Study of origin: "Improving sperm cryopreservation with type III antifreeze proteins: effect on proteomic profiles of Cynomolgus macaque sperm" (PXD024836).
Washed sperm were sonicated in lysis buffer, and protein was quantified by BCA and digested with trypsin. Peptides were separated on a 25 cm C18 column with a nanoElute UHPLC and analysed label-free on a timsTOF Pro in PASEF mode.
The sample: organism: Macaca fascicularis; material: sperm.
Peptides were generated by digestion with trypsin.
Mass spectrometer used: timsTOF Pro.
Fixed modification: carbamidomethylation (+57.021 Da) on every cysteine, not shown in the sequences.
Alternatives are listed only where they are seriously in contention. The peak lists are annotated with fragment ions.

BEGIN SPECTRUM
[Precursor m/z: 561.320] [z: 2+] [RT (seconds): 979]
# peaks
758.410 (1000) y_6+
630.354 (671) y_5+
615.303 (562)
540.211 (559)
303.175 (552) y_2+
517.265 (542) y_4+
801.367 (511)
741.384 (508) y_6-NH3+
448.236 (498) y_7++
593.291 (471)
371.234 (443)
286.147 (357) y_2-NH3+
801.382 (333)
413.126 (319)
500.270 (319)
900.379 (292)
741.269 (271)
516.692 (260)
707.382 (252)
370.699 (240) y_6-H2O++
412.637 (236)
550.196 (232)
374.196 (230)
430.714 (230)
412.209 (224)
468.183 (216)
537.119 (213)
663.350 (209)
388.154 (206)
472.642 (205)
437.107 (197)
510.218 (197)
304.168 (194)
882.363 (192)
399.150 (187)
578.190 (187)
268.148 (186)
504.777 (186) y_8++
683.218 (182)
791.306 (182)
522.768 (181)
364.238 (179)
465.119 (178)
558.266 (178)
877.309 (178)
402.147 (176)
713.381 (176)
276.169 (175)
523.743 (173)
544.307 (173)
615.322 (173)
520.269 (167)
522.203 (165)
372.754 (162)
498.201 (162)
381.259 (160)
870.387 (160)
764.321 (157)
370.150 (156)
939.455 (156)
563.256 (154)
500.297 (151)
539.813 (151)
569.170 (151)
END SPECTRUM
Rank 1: ILHQLVDQR
Assignment confidence: very high, 99%
Modified residues: none; Calculated monoisotopic mass: 1120.6353 Da; Explained intensity: 27%; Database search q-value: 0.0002; Observed mass: 1120.625 Da; Termini: one end was not made by the enzyme